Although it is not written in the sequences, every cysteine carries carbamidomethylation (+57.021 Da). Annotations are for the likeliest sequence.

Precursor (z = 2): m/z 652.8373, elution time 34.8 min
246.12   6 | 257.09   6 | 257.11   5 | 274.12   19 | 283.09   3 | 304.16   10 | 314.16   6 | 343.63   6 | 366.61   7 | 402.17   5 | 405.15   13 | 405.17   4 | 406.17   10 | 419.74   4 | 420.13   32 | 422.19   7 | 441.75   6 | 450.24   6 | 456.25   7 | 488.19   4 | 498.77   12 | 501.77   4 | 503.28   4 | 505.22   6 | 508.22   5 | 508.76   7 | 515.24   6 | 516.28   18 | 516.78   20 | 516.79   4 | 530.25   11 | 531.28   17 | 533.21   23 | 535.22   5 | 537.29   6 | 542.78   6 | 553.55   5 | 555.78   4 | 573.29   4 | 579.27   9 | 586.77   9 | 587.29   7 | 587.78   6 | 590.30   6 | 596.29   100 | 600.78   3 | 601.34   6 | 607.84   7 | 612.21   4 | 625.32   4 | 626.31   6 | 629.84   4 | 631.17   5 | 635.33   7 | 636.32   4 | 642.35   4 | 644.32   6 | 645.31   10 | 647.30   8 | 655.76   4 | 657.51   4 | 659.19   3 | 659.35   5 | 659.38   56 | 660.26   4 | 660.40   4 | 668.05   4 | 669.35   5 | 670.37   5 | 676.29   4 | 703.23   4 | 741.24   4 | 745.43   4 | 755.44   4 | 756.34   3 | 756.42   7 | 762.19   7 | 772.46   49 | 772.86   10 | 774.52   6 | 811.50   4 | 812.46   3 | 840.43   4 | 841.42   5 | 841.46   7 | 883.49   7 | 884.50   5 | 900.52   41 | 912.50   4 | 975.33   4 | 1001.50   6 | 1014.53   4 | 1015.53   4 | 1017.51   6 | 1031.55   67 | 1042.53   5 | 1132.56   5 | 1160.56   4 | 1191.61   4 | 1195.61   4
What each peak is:
m/z 304.16: y2 +ER
m/z 531.28: y4 +NL
m/z 659.38: y5 +K
m/z 772.46: y6 +I
m/z 900.52: y7 +Q
m/z 1031.55: y8 +M
m/z 516.28: y8^2
m/z 596.29: y9^2 +C
m/z 274.12: b2 +LC
m/z 405.17: b3 +M
m/z 533.21: b4 +Q
m/z 642.35: y5-NH3
m/z 755.44: y6-NH3
m/z 883.49: y7-NH3
m/z 441.75: y7-H2O^2
m/z 1014.53: y8-NH3
m/z 587.29: y9-H2O^2
m/z 587.78: y9-NH3^2
m/z 246.12: a2
m/z 505.22: a4
m/z 644.32: parent-NH3^2
m/z 420.13: internal-CMQ
m/z 516.78: y8^2 M+1
Sequence: LCMQIKNLER [0.99]
PTMs: only the fixed ones | Calculated mass: 1303.6741 Da | Share of listed intensity explained: 54% | Backbone bonds with an ion: 7 of 9 | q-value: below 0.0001

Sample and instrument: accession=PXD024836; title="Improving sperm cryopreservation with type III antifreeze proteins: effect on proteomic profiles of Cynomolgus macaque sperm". Sample details: organism: Macaca fascicularis; material: sperm. Peptides were produced with trypsin as the protease. Data acquired on timsTOF Pro.